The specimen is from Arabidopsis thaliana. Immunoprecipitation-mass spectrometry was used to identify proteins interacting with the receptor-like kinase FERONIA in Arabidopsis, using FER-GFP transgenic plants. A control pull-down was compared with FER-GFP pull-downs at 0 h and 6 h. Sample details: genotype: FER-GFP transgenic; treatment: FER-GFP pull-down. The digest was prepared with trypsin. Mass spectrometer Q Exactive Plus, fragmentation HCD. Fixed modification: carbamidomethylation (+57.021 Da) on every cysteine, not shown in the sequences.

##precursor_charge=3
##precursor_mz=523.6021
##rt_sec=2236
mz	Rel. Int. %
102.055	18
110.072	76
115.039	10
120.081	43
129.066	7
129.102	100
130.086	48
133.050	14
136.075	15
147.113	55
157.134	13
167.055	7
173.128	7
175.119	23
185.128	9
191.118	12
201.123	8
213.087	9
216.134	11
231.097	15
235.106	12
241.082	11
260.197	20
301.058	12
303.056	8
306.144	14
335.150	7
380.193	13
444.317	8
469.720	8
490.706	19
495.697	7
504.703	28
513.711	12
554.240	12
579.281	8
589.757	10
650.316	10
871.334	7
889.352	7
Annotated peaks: 147.113 = y1 +K, 260.197 = y2 +I, 444.317 = y4 +AI, 889.352 = b8, 513.711 = b9 2+ +H, 129.102 = y1-H2O, 130.086 = y1-NH3, 241.082 = b2-H2O, 871.334 = b8-H2O, 504.703 = b9-H2O 2+, 554.240 = b10-H2O 2+, 589.757 = b11-H2O 2+, 102.055 = a1, 231.097 = a2, 157.134 = internal AI-CO, 185.128 = internal AI, 216.134 = internal SK, 110.072 = imm H
Candidate: EESKGNEDHVAIIK
Probability: 0.90
PTMs: none
Formula: C66H109N19O25
Precursor mass error: +0.2 ppm
Matched intensity: 63%
Backbone bonds with an ion: 5 of 13
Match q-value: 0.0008
Observed mass: 1567.784 Da
Order taken from the database: E1-D8, A11-I12